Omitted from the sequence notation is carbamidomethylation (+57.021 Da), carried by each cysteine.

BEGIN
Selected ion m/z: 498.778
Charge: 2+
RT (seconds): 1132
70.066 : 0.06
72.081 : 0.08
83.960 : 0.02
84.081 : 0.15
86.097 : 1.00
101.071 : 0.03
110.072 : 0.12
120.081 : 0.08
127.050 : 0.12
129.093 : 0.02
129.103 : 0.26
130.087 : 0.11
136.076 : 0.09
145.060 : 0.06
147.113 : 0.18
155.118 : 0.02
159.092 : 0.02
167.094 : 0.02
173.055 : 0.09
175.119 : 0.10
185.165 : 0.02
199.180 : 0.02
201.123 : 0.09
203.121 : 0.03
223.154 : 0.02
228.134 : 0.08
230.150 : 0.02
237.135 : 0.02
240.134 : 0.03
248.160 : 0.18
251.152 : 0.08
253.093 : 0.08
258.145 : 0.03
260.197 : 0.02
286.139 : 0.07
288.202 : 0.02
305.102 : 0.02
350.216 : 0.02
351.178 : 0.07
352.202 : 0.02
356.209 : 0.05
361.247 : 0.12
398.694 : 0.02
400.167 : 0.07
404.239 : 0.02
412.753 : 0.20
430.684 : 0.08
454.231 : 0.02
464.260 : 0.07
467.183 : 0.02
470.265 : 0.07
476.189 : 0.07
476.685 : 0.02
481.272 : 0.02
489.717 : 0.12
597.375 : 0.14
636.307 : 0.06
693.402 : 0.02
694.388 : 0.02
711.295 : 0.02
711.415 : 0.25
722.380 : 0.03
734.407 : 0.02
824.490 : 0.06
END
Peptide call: GDINVHLTK - very strong
Theoretical neutral mass: 995.5400 Da
Intensity explained: 73%
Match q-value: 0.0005
Protein's organism: Psylliodes chrysocephalus
Measured neutral mass: 995.541 Da
Stretches of unproven order: V5-H6
Fragment matches: 147.113 (y1); 248.160 (y2); 361.247 (y3); 597.375 (y5); 711.415 (y6); 356.209 (y6²⁺); 824.490 (y7); 412.753 (y7²⁺); 470.265 (y8²⁺); 173.055 (b2); 286.139 (b3); 636.307 (b6); 129.103 (y1-H2O); 130.087 (y1-NH3); 230.150 (y2-H2O); 481.272 (y4-NH3); 693.402 (y6-H2O); 694.388 (y6-NH3); 404.239 (y7-NH3²⁺); 145.060 (a2); 258.145 (a3); 223.154 (internal-HL-CO); 228.134 (internal-IN); 237.135 (internal-VH); 251.152 (internal-HL); 350.216 (internal-VHL); 351.178 (internal-NVH); 464.260 (internal-INVH); 72.081 (imm(V)); 84.081 (imm(K-NH3)); 86.097 (imm(L/I)); 110.072 (imm(H))

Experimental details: Source organism: Psylliodes chrysocephalus. Sample conditions: material: whole body, adult females (pool of 4). Protease for the digest: trypsin. Data were collected with HCD fragmentation on Q Exactive.